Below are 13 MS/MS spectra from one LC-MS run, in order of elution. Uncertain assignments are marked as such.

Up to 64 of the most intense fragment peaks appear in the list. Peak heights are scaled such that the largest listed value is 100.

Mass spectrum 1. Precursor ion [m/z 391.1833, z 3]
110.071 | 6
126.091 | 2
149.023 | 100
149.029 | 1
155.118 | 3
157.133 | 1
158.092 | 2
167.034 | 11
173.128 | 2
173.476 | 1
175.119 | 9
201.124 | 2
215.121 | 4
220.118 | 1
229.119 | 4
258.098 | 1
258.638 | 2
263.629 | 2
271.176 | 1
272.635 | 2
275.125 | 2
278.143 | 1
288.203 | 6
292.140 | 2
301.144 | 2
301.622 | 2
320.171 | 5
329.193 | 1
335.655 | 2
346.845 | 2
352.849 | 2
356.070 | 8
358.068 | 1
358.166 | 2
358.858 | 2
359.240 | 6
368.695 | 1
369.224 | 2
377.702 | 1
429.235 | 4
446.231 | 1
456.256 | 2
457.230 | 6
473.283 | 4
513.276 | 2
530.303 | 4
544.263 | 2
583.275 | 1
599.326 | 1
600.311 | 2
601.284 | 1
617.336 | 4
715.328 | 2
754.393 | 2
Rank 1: S[Phospho]LHHSGNAIR (prob. 99%)
Mods: phosphorylation on S1
Molecular formula: C45H75N18O17P
Matched intensity: 32%
Measured neutral mass: 1170.528 Da
Peak annotations: immonium H at 110.071; y1-NH3 at 158.092; y1 at 175.119; b4-H3PO4^2 at 229.119; y2-NH3 at 271.176; b5-H3PO4^2 at 272.635; y2 at 288.203; b6-H3PO4^2 at 301.144; b3-H3PO4 at 320.171; b7-H3PO4^2 at 358.166; y3 at 359.240; y7-H2O^2 at 368.695; y7^2 at 377.702; y8^2 at 446.231; y4-NH3 at 456.256; b4-H3PO4 at 457.230; y4 at 473.283; y5-NH3 at 513.276; y5 at 530.303; b5-H3PO4 at 544.263; y6-H2O at 599.326; y6-NH3 at 600.311; b6-H3PO4 at 601.284; y6 at 617.336; b7-H3PO4 at 715.328; y7 at 754.393

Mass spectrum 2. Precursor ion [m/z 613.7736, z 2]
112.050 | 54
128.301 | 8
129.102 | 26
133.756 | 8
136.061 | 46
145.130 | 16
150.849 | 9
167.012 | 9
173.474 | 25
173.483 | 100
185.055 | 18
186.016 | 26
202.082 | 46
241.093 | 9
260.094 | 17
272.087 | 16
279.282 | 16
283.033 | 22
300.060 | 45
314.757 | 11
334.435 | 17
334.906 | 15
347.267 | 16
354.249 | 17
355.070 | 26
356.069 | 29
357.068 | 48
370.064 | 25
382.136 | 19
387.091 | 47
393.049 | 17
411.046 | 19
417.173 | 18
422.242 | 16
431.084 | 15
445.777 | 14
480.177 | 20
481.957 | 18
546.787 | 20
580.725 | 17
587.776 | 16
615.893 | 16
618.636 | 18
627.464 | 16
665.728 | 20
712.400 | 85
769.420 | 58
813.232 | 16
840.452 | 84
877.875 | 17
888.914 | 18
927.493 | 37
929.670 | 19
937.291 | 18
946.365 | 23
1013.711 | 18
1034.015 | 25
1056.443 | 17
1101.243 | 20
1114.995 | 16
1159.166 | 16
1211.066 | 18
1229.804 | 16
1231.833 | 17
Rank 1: KPSGTAAVGASNS[Phospho] (prob. 90%)
Mods: phosphorylation on S13
Molecular formula: C46H80N15O22P
Matched intensity: 31%
Measured neutral mass: 1225.533 Da
Peak annotations: y1 at 186.016; y2-H3PO4 at 202.082; y2-NH3 at 283.033; y2 at 300.060; y3-NH3 at 370.064; y3 at 387.091; y5-H3PO4 at 417.173; b8 at 712.400; b9 at 769.420; b10 at 840.452; b11 at 927.493

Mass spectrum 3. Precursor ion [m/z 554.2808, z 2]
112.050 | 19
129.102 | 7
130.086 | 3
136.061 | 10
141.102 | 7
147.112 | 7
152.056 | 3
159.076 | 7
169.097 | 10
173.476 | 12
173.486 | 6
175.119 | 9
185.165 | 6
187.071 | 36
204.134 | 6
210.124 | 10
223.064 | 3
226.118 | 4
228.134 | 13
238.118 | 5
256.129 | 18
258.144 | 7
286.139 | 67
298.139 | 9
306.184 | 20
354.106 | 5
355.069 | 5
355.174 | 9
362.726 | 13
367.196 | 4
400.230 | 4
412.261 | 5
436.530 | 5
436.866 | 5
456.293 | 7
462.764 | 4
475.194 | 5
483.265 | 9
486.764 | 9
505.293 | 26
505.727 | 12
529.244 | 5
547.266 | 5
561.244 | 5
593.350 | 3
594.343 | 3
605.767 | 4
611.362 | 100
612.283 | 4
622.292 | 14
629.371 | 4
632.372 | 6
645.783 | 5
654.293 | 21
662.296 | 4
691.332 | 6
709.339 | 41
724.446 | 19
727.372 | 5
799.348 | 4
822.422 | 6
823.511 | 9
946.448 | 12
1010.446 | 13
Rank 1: GEVLPQRT[Phospho]K (prob. 99%)
Mods: phosphorylation on T8
Molecular formula: C44H79N14O17P
Matched intensity: 55%
Measured neutral mass: 1106.547 Da
Peak annotations: y1-H2O at 129.102; y1-NH3 at 130.086; y1 at 147.112; a2 at 159.076; b2 at 187.071; PQ internal at 226.118; a3 at 258.144; b3 at 286.139; y5-H3PO4^2 at 306.184; y5^2 at 355.174; y6-H3PO4^2 at 362.726; y7-H3PO4^2 at 412.261; parent-H3PO4^2 at 505.293; y5-H3PO4 at 611.362; y4 at 612.283; y5-H2O at 691.332; y5 at 709.339; y6-H3PO4 at 724.446; y6 at 822.422; y7-H3PO4 at 823.511

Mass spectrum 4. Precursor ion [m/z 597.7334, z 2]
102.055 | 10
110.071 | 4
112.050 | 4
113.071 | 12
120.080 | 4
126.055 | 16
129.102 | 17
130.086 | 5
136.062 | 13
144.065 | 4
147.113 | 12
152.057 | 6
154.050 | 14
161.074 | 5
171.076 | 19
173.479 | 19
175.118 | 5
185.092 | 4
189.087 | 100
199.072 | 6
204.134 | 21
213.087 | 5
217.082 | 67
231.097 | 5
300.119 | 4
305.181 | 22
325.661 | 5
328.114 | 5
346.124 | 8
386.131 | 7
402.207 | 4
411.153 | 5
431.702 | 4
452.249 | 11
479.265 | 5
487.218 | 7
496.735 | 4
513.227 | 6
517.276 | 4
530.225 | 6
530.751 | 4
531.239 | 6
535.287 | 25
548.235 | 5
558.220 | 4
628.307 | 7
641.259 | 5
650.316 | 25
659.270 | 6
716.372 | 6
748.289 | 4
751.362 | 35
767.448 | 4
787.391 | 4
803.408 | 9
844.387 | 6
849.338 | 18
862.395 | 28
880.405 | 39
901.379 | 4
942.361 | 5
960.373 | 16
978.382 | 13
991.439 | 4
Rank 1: SEETDT[Phospho]FTGK (prob. 99%)
Mods: phosphorylation on T6
Molecular formula: C46H72N11O24P
Matched intensity: 62%
Measured neutral mass: 1193.452 Da
Peak annotations: immonium E at 102.055; immonium F at 120.080; y1-H2O at 129.102; y1-NH3 at 130.086; y1 at 147.113; a2 at 189.087; b2-H2O at 199.072; y2 at 204.134; ET-H2O internal at 213.087; b2 at 217.082; ET internal at 231.097; y3 at 305.181; y6-H3PO4^2 at 325.661; b3-H2O at 328.114; b3 at 346.124; y4 at 452.249; y5-H3PO4 at 535.287; y6-H3PO4 at 650.316; y6 at 748.289; y7-H3PO4 at 751.362; y7 at 849.338; y8-H3PO4 at 880.405; y8-H2O at 960.373; y8 at 978.382

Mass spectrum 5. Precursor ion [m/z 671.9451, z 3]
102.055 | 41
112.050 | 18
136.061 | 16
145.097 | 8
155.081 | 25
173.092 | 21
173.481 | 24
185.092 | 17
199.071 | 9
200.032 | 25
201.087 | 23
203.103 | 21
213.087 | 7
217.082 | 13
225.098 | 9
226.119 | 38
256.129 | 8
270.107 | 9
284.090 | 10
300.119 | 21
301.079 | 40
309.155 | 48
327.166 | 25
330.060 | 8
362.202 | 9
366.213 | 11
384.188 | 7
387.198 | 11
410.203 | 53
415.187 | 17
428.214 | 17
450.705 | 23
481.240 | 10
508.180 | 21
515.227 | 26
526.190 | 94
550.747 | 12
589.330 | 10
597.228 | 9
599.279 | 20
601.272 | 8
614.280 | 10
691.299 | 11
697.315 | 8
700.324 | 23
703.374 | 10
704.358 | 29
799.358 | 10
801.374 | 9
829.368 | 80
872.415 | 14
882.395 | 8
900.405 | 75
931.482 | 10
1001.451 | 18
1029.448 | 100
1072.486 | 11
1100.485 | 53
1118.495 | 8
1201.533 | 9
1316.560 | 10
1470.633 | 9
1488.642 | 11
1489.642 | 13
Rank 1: TERPDTEAEATDTAPGATT[Phospho] (prob. 65%) / TERPDTEAEATDTAPGAT[Phospho]T (prob. 35%)
Same sequence; the site is what is uncertain.
Measured neutral mass: 2012.813 Da
Peak annotations (top candidate): y1-H3PO4 at 102.055; AT-CO internal at 145.097; PG internal at 155.081; AT internal at 173.092; DT-H2O internal at 199.071; y1 at 200.032; EA internal at 201.087; a2 at 203.103; b2-H2O at 213.087; DT internal at 217.082; APG internal at 226.119; y2 at 301.079; TAPG internal at 327.166; b3 at 387.198; b7^2 at 415.187; y5-H3PO4 at 428.214; b8^2 at 450.705; y5-H2O at 508.180; b9^2 at 515.227; y5 at 526.190; b10^2 at 550.747; y6 at 597.228; b5 at 599.279; b11^2 at 601.272; b6 at 700.324; a7 at 801.374; b7 at 829.368; a8 at 872.415; b8-H2O at 882.395; b8 at 900.405; a9 at 1001.451; b9 at 1029.448; a10 at 1072.486; b10 at 1100.485; b11 at 1201.533; b12 at 1316.560; b14-H2O at 1470.633; b14 at 1488.642; b14 M+1 at 1489.642

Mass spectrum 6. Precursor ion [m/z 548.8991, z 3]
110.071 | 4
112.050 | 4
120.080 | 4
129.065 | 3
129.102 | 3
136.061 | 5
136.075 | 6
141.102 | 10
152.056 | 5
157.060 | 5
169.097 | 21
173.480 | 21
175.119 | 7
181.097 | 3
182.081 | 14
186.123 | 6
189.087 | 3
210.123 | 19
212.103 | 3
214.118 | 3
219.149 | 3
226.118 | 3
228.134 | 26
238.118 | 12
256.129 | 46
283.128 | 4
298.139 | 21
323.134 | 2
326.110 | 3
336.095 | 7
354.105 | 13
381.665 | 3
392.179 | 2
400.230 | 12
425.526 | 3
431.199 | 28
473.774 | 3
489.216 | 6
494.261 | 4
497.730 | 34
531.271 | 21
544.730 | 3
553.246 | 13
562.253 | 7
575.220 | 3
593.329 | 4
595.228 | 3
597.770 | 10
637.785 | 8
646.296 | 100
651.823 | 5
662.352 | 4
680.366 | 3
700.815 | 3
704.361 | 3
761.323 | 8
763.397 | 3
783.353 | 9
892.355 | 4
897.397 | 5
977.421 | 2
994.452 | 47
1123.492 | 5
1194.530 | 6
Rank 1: S[Phospho]SVPAEPNHDMPQR (prob. 50%) / SS[Phospho]VPAEPNHDMPQR (prob. 50%)
Same sequence; the site is what is uncertain.
Measured neutral mass: 1643.675 Da
Peak annotations (top candidate): immonium H at 110.071; PA-CO internal at 141.102; b2-H3PO4 at 157.060; PA internal at 169.097; y1 at 175.119; PN internal at 212.103; PQ internal at 226.118; b3-H3PO4 at 256.129; PAE internal at 298.139; a3 at 326.110; b3-H2O at 336.095; b3 at 354.105; y6^2 at 392.179; y3 at 400.230; y11^3 at 431.199; y8-NH3^2 at 489.216; y8^2 at 497.730; y4 at 531.271; y9-H2O^2 at 553.246; y9^2 at 562.253; PNHDM internal at 595.228; y10^2 at 597.770; y11-NH3^2 at 637.785; y5 at 646.296; y6 at 783.353; y7 at 897.397; y8-NH3 at 977.421; y8 at 994.452; y9 at 1123.492; y10 at 1194.530

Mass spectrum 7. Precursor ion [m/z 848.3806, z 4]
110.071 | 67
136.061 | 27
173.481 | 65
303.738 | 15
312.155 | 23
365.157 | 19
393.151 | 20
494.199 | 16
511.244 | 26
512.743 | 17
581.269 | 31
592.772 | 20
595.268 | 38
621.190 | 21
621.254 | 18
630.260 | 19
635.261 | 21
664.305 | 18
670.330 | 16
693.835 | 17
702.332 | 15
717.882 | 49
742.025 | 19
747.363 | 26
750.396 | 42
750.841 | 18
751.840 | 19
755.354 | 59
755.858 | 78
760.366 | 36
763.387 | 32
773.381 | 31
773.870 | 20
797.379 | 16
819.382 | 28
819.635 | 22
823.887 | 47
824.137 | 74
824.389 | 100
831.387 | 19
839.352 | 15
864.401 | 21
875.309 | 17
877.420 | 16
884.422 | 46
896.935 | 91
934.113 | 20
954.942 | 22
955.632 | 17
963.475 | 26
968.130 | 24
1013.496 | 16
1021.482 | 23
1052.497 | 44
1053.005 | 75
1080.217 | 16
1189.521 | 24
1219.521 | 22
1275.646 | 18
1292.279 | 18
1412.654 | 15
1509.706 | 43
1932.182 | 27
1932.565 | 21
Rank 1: S[Phospho]DAHTAVHGGHHPVDPSVPVEYHHEENSLR (prob. 75%) / SDAHT[Phospho]AVHGGHHPVDPSVPVEYHHEENSLR (prob. 15%)
Same sequence; the site is what is uncertain.
Measured neutral mass: 3389.493 Da
Peak annotations (top candidate): immonium H at 110.071; PVD internal at 312.155; b4-H3PO4 at 393.151; b5-H3PO4 at 494.199; y8^2 at 511.244; y9^2 at 592.772; b12-H3PO4^2 at 595.268; b7-H3PO4 at 664.305; y6 at 747.363; b15-H3PO4^2 at 750.841; y12^2 at 755.354; y12^2 M+1 at 755.858; parent-H3PO4^4 at 823.887; parent-H3PO4^4 M+1 at 824.137; parent-H3PO4^4 M+2 at 824.389; y22^3 at 831.387; b16-H2O^2 at 839.352; y7 at 884.422; y15^2 at 896.935; y8 at 1021.482; y18^2 at 1052.497; y18^2 M+1 at 1053.005; b12-H3PO4 at 1189.521; y11 at 1412.654; y12 at 1509.706

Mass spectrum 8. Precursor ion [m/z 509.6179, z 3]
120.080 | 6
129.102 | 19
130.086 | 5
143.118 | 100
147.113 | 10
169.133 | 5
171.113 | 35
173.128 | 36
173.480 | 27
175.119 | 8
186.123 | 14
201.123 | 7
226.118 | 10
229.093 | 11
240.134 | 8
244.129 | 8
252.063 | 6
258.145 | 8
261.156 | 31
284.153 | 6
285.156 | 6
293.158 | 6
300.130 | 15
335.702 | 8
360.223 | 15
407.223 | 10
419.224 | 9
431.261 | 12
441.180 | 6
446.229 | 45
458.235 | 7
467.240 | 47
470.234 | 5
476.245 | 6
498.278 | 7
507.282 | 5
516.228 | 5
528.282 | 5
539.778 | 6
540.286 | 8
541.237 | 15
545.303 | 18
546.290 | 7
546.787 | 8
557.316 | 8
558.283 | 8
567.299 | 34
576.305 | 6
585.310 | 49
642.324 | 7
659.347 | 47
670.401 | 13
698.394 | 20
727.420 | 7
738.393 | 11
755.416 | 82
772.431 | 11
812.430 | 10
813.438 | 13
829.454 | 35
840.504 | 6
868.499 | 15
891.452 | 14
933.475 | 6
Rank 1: NVRQSLGLNNAVNK (prob. 99%)
Mods: none
Molecular formula: C63H111N23O21
Matched intensity: 71%
Measured neutral mass: 1525.832 Da
Peak annotations: y1-H2O at 129.102; y1-NH3 at 130.086; LG-CO internal at 143.118; y1 at 147.113; LG internal at 171.113; SL-CO internal at 173.128; a2 at 186.123; SL internal at 201.123; NN internal at 229.093; SLG-H2O internal at 240.134; y2-NH3 at 244.129; SLG internal at 258.145; y2 at 261.156; b5-H2O^2 at 284.153; GLN internal at 285.156; b5^2 at 293.158; NNA internal at 300.130; y3 at 360.223; y4 at 431.261; b4 at 498.278; y5-NH3 at 528.282; b10-NH3^2 at 540.286; y5 at 545.303; a5 at 557.316; b5-H2O at 567.299; b5 at 585.310; y6-NH3 at 642.324; y6 at 659.347; a6 at 670.401; b6 at 698.394; a7 at 727.420; b7-NH3 at 738.393; b7 at 755.416; y7 at 772.431; y8-NH3 at 812.430; y8 at 829.454; a8 at 840.504; b8 at 868.499

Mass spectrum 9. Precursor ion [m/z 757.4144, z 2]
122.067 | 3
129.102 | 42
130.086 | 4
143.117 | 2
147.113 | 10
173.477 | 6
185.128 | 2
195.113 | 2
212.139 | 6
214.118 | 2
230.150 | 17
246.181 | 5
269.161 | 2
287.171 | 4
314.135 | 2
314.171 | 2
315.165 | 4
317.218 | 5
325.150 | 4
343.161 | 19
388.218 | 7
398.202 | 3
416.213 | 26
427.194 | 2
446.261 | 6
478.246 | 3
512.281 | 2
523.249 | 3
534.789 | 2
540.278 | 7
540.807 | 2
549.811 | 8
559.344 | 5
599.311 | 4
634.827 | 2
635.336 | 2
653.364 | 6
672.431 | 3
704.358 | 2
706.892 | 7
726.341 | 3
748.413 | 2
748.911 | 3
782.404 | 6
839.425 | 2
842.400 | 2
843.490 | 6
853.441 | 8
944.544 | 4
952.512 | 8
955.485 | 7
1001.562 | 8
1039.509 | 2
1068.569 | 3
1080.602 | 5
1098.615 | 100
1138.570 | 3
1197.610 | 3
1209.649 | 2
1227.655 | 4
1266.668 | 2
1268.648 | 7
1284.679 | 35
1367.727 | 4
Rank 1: TKGEPGTGNIIEAVK (prob. 99%)
Mods: none
Molecular formula: C65H112N18O23
Matched intensity: 81%
Measured neutral mass: 1512.814 Da
Peak annotations: y1-H2O at 129.102; y1-NH3 at 130.086; y1 at 147.113; b2-H2O at 212.139; b2 at 230.150; y2 at 246.181; b3-H2O at 269.161; b3 at 287.171; IEA internal at 314.171; KGE internal at 315.165; y3 at 317.218; a4 at 388.218; b4-H2O at 398.202; b4 at 416.213; PGTGN internal at 427.194; y4 at 446.261; b10^2 at 478.246; b11^2 at 534.789; PGTGNI internal at 540.278; y11-H2O^2 at 540.807; y11^2 at 549.811; y5 at 559.344; b12^2 at 599.311; b13^2 at 634.827; y6 at 672.431; y14^2 at 706.892; parent-H2O^2 at 748.413; b9 at 842.400; y8 at 843.490; y9 at 944.544; b10 at 955.485; y10 at 1001.562; b11 at 1068.569; y11-H2O at 1080.602; y11 at 1098.615; b12 at 1197.610; y12-H2O at 1209.649; y12 at 1227.655; y13-H2O at 1266.668; b13 at 1268.648; y13 at 1284.679; b14 at 1367.727

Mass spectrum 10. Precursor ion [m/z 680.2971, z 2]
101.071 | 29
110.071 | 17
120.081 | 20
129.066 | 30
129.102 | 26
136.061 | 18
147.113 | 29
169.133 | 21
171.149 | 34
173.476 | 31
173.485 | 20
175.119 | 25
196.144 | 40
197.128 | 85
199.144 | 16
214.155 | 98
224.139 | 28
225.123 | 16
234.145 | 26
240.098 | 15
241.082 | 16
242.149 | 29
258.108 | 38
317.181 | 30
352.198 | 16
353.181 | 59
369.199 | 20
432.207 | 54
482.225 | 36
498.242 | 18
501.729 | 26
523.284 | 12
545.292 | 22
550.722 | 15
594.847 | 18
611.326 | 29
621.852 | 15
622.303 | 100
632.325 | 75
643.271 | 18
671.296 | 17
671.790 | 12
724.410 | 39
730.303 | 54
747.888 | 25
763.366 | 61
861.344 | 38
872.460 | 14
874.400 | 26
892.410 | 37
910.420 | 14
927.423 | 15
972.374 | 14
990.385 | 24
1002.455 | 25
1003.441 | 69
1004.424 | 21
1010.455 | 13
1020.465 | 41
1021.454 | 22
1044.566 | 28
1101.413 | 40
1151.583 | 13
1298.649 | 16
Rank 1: QIQEMSLDT[Phospho]SK (prob. 85%) / QIQEMSLDTS[Phospho]K (prob. 10%)
Same sequence; the site is what is uncertain.
Mods: phosphorylation on T9
Molecular formula: C52H91N14O24PS
Matched intensity: 52%
Measured neutral mass: 1358.580 Da
Peak annotations (top candidate): a1 at 101.071; y1-H2O at 129.102; y1 at 147.113; a2 at 214.155; b2-H2O at 224.139; b2-NH3 at 225.123; y2 at 234.145; QE-H2O internal at 240.098; b2 at 242.149; QE internal at 258.108; y3-H3PO4 at 317.181; b3-H2O at 352.198; b3-NH3 at 353.181; y4-H3PO4 at 432.207; b4-NH3 at 482.225; y5-H3PO4 at 545.292; y9-H2O^2 at 550.722; y6-H3PO4 at 632.325; y5 at 643.271; parent-H2O^2 at 671.296; parent-NH3^2 at 671.790; y6 at 730.303; y7-H3PO4 at 763.366; y7 at 861.344; y8-H3PO4 at 892.410; b8-H2O at 927.423; y8-H2O at 972.374; y8 at 990.385; y9-H3PO4 at 1020.465; y9-NH3 at 1101.413

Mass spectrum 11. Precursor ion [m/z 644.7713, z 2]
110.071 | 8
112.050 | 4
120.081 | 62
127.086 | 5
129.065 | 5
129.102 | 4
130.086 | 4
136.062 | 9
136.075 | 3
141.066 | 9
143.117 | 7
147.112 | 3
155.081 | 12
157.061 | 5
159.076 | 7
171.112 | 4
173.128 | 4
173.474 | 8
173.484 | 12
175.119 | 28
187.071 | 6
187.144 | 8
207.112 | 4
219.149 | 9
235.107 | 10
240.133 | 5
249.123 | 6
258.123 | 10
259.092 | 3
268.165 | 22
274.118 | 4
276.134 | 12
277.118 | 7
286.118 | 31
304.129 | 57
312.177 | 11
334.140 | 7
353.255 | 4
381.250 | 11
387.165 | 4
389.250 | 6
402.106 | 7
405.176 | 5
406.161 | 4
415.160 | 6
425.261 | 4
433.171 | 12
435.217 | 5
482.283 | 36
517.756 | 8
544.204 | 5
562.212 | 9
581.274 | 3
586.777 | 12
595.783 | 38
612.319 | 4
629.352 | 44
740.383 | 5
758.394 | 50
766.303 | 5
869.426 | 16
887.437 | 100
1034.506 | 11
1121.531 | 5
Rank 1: S[Phospho]SFEEFGLHR (prob. 70%) / SS[Phospho]FEEFGLHR (prob. 30%)
Same sequence; the site is what is uncertain.
Measured neutral mass: 1287.528 Da
Peak annotations (top candidate): immonium H at 110.071; immonium F at 120.081; GL-CO internal at 143.117; b2-H3PO4 at 157.061; GL internal at 171.112; y1 at 175.119; SF-CO internal at 207.112; SF internal at 235.107; FE-CO internal at 249.123; EE internal at 259.092; FE internal at 277.118; b3-H3PO4 at 304.129; y2 at 312.177; EFG internal at 334.140; b3 at 402.106; FEE internal at 406.161; y3 at 425.261; b4-H3PO4 at 433.171; y7-H2O^2 at 435.217; y4 at 482.283; y8^2 at 517.756; b5-H3PO4 at 562.212; parent-H3PO4^2 at 595.783; y5-NH3 at 612.319; y5 at 629.352; y6-H2O at 740.383; y6 at 758.394; b7-H3PO4 at 766.303; y7-H2O at 869.426; y7 at 887.437; y8 at 1034.506; y9 at 1121.531

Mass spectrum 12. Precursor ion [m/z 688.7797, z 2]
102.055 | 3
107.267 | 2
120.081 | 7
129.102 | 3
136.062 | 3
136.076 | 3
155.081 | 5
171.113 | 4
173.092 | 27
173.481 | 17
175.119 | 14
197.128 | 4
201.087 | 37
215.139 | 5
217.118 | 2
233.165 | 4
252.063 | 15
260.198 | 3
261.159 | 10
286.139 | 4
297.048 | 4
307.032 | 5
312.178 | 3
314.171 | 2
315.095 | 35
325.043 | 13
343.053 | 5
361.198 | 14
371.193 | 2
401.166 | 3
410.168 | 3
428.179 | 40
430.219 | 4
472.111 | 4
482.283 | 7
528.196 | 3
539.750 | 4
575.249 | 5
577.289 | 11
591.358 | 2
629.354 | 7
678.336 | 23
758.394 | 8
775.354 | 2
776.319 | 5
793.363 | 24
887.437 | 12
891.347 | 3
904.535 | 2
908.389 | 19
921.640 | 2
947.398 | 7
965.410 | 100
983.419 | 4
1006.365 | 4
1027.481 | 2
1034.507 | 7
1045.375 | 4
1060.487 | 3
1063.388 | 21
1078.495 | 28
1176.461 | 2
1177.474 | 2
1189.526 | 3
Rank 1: AEIGDDTFS[Phospho]WR (prob. 99%)
Mods: phosphorylation on S9
Molecular formula: C57H82N15O23P
Matched intensity: 59%
Measured neutral mass: 1375.545 Da
Peak annotations: immonium E at 102.055; immonium F at 120.081; IG internal at 171.113; a2 at 173.092; y1 at 175.119; b2 at 201.087; IGD internal at 286.139; b3 at 314.171; y2 at 361.198; b4 at 371.193; IGDD internal at 401.166; y3-H3PO4 at 430.219; y3 at 528.196; y9-H3PO4^2 at 539.750; y4-H3PO4 at 577.289; y5-H3PO4 at 678.336; y5 at 776.319; y6-H3PO4 at 793.363; y6 at 891.347; y7-H3PO4 at 908.389; y8-H3PO4 at 965.410; y7 at 1006.365; y8-H2O at 1045.375; y8 at 1063.388; y9-H3PO4 at 1078.495; y9 at 1176.461; y9 M+1 at 1177.474

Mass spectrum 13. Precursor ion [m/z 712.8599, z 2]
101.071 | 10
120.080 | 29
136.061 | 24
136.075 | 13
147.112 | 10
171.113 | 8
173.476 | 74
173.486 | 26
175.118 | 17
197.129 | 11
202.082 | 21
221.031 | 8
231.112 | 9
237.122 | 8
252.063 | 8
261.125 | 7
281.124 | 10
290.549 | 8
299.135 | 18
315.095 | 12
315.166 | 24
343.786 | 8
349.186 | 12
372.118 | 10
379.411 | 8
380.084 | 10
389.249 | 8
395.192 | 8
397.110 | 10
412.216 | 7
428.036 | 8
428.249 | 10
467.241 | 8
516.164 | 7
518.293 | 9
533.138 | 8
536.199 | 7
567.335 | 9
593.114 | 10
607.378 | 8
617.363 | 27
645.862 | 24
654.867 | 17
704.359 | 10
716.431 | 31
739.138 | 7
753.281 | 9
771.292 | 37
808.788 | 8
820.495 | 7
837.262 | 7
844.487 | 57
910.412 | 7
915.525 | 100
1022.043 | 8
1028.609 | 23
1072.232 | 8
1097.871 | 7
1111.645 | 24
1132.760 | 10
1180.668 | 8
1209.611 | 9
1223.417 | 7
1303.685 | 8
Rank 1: QST[Phospho]IAQVVETLR (prob. 70%) / QS[Phospho]TIAQVVETLR (prob. 30%)
Same sequence; the site is what is uncertain.
Measured neutral mass: 1423.705 Da
Peak annotations (top candidate): a1 at 101.071; y1 at 175.118; b3-H3PO4 at 299.135; b3-NH3 at 380.084; y3 at 389.249; b3 at 397.110; b4-H3PO4 at 412.216; y4 at 518.293; y5 at 617.363; y6 at 716.431; y7 at 844.487; y8 at 915.525; y9 at 1028.609; y10-H3PO4 at 1111.645; y10 at 1209.611

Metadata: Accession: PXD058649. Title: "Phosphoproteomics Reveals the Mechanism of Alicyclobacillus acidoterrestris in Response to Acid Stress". Species: Alicyclobacillus acidoterrestris. Recorded for this sample: material: cells; medium: AAM medium. Protein digestion was performed with trypsin. These are HCD spectra acquired on Q Exactive HF.